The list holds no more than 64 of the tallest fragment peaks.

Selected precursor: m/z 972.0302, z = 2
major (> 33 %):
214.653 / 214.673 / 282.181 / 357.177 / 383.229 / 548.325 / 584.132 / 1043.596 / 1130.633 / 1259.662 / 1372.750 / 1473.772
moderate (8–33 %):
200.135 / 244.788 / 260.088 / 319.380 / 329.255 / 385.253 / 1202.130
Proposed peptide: STPAITLESPDIK[Acetyl]YPLR, probability 99%
Elemental formula: C88H143N21O28 | Error: +2.4 ppm | Bond coverage: 8 of 16 | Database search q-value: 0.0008 | Protein's organism: Homo sapiens | Observed mass: 1942.046 Da | Order not fixed by the main ion series: S1-A4, P10-K13, P15-R17
Peak annotations:
282.181: internal PAI
357.177: b4
383.229: internal TPAI
385.253: y3
548.325: y4
1043.596: y8
1130.633: y9
1259.662: y10
1372.750: y11
1473.772: y12

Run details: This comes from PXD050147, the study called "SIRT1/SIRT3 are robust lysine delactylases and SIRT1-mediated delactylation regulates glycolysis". Taxon: Homo sapiens. Recorded for this sample: strain: HepG2; material: cells; health: hepatoblastoma; genotype: wild type; extract: lysine acetylation peptide enrichment (pan anti-Kac). The protease used was trypsin. The instrument was Q Exactive HF, and the fragmentation method was HCD.